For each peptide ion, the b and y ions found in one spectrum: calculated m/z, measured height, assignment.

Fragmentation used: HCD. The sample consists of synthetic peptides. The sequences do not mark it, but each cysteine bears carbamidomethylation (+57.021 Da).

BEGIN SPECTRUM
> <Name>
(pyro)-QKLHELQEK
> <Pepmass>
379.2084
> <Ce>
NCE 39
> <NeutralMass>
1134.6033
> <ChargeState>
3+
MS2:
147.11=100 "y1"
490.28=99 "b4"
240.13=93 "b2"
619.32=64 "b5"
353.22=46 "b3"
276.16=42 "y2"
245.64=33 "b4++"
310.16=28 "b5++"
392.20=23 "y6++"
517.30=21 "y4"
732.40=16 "b6"
404.21=13 "y3"
646.34=13 "y5"
366.71=10 "b6++"
END SPECTRUM

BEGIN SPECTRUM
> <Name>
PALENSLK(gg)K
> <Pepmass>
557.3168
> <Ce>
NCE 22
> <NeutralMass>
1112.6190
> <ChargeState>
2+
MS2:
945.54=100 "y7"
169.10=64 "b2"
703.41=51 "y5"
832.45=45 "y6"
967.52=40 "b8"
1016.57=33 "y8"
282.18=28 "b3"
147.11=25 "y1"
411.22=22 "b4"
389.25=19 "y2"
508.79=15 "y8++"
473.27=13 "y7++"
END SPECTRUM

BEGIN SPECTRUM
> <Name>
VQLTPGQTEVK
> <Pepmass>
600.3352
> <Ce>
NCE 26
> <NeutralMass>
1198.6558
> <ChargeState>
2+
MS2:
758.40=100 "y7"
228.13=93 "b2"
972.54=87 "y9"
859.45=45 "y8"
341.22=25 "b3"
442.27=22 "b4"
379.71=9 "y7++"
550.80=6 "y10++"
476.27=3 "y4"
661.35=3 "y6"
147.11=2 "y1"
246.18=2 "y2"
430.23=1 "y8++"
END SPECTRUM

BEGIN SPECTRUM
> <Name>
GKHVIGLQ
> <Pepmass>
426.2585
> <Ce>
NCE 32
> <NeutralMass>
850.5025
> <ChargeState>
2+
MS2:
147.08=100 "y1"
592.36=22 "b6"
705.44=19 "b7"
422.25=17 "b4"
535.34=13 "b5"
260.16=9 "y2"
186.12=6 "b2"
323.18=6 "b3"
353.22=4 "b7++"
430.27=4 "y4"
317.18=3 "y3"
296.68=2 "b6++"
666.39=2 "y6"
END SPECTRUM

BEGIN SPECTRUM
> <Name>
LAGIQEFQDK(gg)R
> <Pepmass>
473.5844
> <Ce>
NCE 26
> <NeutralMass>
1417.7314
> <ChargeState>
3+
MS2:
653.33=100 "y10++"
617.81=75 "y9++"
660.34=59 "y4"
532.28=55 "y3"
185.13=51 "b2"
936.45=48 "y6"
532.76=41 "y7++"
807.41=37 "y5"
417.26=36 "y2"
242.15=22 "b3"
589.30=17 "y8++"
1064.51=17 "y7"
612.34=15 "b6"
404.21=12 "y5++"
175.12=11 "y1"
483.29=7 "b5"
209.13=6 "y2++"
355.23=6 "b4"
330.67=3 "y4++"
END SPECTRUM

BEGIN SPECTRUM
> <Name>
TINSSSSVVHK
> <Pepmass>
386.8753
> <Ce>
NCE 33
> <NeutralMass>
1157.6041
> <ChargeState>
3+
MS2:
284.17=100 "y2"
383.24=46 "y3"
656.37=35 "y6"
569.34=30 "y5"
743.40=29 "y7"
215.14=24 "b2"
147.11=21 "y1"
482.31=17 "y4"
285.17=13 "y5++"
830.44=13 "y8"
329.18=9 "b3"
328.69=6 "y6++"
372.21=6 "y7++"
415.72=5 "y8++"
416.21=5 "b4"
944.48=4 "y9"
472.74=2 "y9++"
241.66=1 "y4++"
END SPECTRUM

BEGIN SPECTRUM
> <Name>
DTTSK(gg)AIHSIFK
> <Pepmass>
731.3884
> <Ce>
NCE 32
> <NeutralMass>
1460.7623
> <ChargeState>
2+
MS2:
294.18=100 "y2"
815.48=93 "y7"
631.36=87 "y5"
494.30=65 "y4"
623.35=52 "y10++"
744.44=50 "y6"
572.83=47 "y9++"
147.11=45 "y1"
1144.65=43 "y9"
1057.62=39 "y8"
968.48=30 "b8"
217.08=28 "b2"
529.31=22 "y8++"
673.88=22 "y11++"
1168.60=21 "b10"
1245.69=20 "y10"
1055.51=19 "b9"
407.27=17 "y3"
1315.66=16 "b11"
831.42=13 "b7"
718.34=12 "b6"
528.26=9 "b9++"
647.30=5 "b5"
318.13=3 "b3"
END SPECTRUM

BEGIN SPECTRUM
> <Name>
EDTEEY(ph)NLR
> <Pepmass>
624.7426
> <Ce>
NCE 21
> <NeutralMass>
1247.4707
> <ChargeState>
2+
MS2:
774.32=100 "y5"
502.71=81 "y7++"
645.28=81 "y4"
452.18=35 "y6++"
1004.41=31 "y7"
402.25=28 "y3"
175.12=26 "y1"
903.36=26 "y6"
245.08=14 "b2"
288.20=11 "y2"
560.22=11 "y8++"
346.12=9 "b3"
475.17=9 "b4"
604.21=3 "b5"
END SPECTRUM

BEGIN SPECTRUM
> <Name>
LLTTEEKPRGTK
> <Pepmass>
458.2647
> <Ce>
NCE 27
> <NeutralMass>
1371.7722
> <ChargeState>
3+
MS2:
573.81=100 "y10++"
630.35=29 "y11++"
523.29=13 "y9++"
227.18=12 "b2"
558.34=6 "y5"
472.76=5 "y8++"
686.43=3 "y6"
815.47=3 "y7"
408.24=2 "y7++"
944.52=2 "y8"
147.11=1 "y1"
343.72=1 "y6++"
END SPECTRUM

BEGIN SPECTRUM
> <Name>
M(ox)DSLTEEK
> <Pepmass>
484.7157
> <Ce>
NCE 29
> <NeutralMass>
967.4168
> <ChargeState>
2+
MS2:
506.25=100 "y4"
706.36=80 "y6"
263.07=63 "b2"
276.16=55 "y2"
619.33=47 "y5"
821.39=47 "y7"
147.11=45 "y1"
405.20=32 "y3"
350.10=9 "b3"
END SPECTRUM

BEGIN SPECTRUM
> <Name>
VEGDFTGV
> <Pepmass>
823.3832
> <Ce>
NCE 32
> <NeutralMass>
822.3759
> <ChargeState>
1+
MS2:
401.17=100 "b4"
229.12=85 "b2"
276.16=41 "y3"
286.14=22 "b3"
548.24=18 "b5"
423.22=16 "y4"
649.28=16 "b6"
706.30=13 "b7"
175.11=9 "y2"
724.31=5 "y7"
118.09=4 "y1"
END SPECTRUM

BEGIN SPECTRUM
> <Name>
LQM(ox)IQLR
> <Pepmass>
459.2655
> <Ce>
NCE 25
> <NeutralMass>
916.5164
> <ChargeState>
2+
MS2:
676.38=100 "y5"
242.15=43 "b2"
402.72=29 "y6++"
529.35=25 "y4"
416.26=17 "y3"
389.19=12 "b3"
804.44=10 "y6"
288.20=9 "y2"
175.12=7 "y1"
743.41=5 "b6"
338.69=3 "y5++"
502.27=2 "b4"
630.33=2 "b5"
END SPECTRUM

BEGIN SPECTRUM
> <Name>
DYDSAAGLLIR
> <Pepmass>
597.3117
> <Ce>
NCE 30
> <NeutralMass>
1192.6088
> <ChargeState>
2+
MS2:
915.53=100 "y9"
642.43=95 "y6"
571.39=67 "y5"
800.50=66 "y8"
713.47=45 "y7"
279.10=44 "b2"
394.12=27 "b3"
401.29=15 "y3"
175.12=12 "y1"
288.20=10 "y2"
481.16=7 "b4"
514.37=7 "y4"
552.19=5 "b5"
623.23=3 "b6"
680.25=2 "b7"
793.34=2 "b8"
END SPECTRUM